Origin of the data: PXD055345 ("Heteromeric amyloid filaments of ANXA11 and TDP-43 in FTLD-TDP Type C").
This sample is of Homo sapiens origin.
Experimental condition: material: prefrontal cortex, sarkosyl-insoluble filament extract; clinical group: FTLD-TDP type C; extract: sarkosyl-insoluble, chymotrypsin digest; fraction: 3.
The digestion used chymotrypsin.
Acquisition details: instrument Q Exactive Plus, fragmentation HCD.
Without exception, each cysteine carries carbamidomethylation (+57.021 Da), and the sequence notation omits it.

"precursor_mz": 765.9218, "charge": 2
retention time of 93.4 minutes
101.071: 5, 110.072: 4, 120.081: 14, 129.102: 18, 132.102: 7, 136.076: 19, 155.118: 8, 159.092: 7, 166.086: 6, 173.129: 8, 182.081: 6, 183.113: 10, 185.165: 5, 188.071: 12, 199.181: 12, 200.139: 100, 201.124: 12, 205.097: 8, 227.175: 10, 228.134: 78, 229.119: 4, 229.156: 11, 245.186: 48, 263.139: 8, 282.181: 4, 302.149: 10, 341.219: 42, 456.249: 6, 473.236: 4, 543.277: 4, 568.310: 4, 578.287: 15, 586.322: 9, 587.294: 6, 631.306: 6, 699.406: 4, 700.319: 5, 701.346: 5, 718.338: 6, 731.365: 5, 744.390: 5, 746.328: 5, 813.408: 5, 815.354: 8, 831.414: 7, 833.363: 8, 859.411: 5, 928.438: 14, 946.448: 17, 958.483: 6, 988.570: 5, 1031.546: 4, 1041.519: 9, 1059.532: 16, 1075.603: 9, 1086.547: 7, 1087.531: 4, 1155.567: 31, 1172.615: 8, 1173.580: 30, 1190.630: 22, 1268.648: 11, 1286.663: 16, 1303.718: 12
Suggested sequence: NLIDSGTKEGASILL
Est. probability: 99%
Close rivals: -
Modified residues: none; Mass error: -0.7 ppm; Share of listed intensity explained: 62%; Bond coverage: 10 of 14; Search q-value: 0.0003; Observed mass: 1529.829 Da; Termini: one end was not made by the enzyme; Order taken from the database: N1-L2, G6-T7, K8-E9, G10-A11
Assigned peaks: y1 +L = 132.102; y2 +L = 245.186; y10 = 988.570; y11 +S = 1075.603; y12 +D = 1190.630; y13 +I = 1303.718; b2 +NL = 228.134; b3 +I = 341.219; b4 +D = 456.249; b5 +S = 543.277; b7 +GT = 701.346; b9 +KE = 958.483; b11 +GA = 1086.547; b12 +S = 1173.580; b12(2+) = 587.294; b13 +I = 1286.663; y2-H2O = 227.175; y12-H2O = 1172.615; b12-H2O = 1155.567; b12-H2O(2+) = 578.287; b13-H2O = 1268.648; a2 = 200.139; int. SI-CO = 173.129; int. SI-H2O = 183.113; int. SI = 201.124; int. ID = 229.119